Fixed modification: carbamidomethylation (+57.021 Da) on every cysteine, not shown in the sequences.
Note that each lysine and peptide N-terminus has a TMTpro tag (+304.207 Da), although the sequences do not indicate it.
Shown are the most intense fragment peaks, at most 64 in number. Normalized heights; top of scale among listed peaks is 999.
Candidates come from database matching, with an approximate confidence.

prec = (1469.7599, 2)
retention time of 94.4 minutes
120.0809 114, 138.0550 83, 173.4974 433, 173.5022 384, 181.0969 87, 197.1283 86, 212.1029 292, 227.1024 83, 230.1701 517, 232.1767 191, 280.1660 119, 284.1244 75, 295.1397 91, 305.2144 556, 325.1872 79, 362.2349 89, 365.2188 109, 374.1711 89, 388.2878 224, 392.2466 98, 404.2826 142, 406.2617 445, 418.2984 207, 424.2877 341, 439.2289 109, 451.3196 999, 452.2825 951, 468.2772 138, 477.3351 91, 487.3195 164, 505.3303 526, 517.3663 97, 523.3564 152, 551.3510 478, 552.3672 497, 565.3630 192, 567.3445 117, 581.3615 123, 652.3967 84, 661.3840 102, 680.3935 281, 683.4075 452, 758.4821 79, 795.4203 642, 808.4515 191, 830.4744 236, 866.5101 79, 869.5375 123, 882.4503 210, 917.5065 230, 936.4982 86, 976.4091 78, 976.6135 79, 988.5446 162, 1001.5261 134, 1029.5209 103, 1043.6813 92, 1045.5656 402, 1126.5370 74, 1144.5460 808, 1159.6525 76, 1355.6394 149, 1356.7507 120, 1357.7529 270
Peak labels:
- y1, 451.3196
- b1, 452.2825
- b7, 1144.5460
- b4, 795.4203
- tag ion, 305.2144
- y2, 552.3672
- b2, 551.3510
- y3, 683.4075
- y7, 1045.5656
- a1, 424.2877
- int. PN, 212.1029
- b3, 680.3935
- y4, 830.4744
- y5, 917.5065
- b5, 882.4503
- y6, 988.5446
- a2, 523.3564
- b9, 1355.6394
- a6, 1001.5261
- y10, 1356.7507
- Imm-F, 120.0809
- int. PNIN, 439.2289
- b6, 1029.5209
- a3, 652.3967
- int. PNI, 325.1872
- b7-18, 1126.5370
Peptide call: FVEDSFDPNINPTIGASFMTK
Confidence: almost certain
Monoisotopic mass: 2937.5079 Da
Precursor error: -0.9 ppm
Share of listed intensity explained: 58%
Backbone bonds with an ion: 16 of 20
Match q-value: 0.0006
Source protein: RAB22A, member RAS oncogene family (Predicted), isoform CRA_b (Rab22a, A0A9K3Y893)
Residues: 25-45
Protein's organism: Rattus norvegicus
Neutral mass: 2937.505 Da

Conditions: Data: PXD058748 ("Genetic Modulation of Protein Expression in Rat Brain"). Organism: Rattus norvegicus. Conditions of this sample: material: whole brain. Digestion of the proteins employed trypsin. The peptide ions were fragmented by HCD; the mass spectrometer was Orbitrap Fusion.